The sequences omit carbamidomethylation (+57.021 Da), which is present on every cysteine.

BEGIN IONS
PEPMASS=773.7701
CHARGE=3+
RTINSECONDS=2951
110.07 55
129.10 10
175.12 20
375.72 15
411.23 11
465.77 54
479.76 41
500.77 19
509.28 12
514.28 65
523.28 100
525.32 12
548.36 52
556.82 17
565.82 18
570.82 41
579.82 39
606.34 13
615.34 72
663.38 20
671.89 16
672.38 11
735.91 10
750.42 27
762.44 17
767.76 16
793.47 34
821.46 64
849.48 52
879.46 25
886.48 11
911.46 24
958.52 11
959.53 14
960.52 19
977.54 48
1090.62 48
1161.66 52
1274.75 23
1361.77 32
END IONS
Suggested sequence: PRTLGPQAHSLALQSVDLLFR [very strong]
Modified residues: none; Elemental formula: C104H171N31O29; Bond coverage: 13 of 20; Observed mass: 2318.288 Da
Matched peaks: 523.28 = b10++ | 615.34 = b12++ | 514.28 = b10-H2O++ | 821.46 = b8 | 110.07 = imm H | 849.48 = y7 | 548.36 = y4 | 1161.66 = y10 | 977.54 = y8 | 1090.62 = y9 | 570.82 = b11-H2O++ | 479.76 = b9++ | 579.82 = b11++ | 793.47 = a8 | 1361.77 = y12 | 750.42 = b7 | 1274.75 = y11 | 663.38 = y5 | 175.12 = y1 | 960.52 = y8-NH3 | 762.44 = y6 | 767.76 = precursor-H2O+++ | 671.89 = b13++ | 375.72 = b7++ | 959.53 = y8-H2O | 606.34 = b12-H2O++ | 525.32 = b5 | 958.52 = b9 | 886.48 = b17++ | 411.23 = b8++ | 735.91 = b14++

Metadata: Sample conditions: run type: standard. Fragmentation: HCD. Origin: chemical peptide synthesis.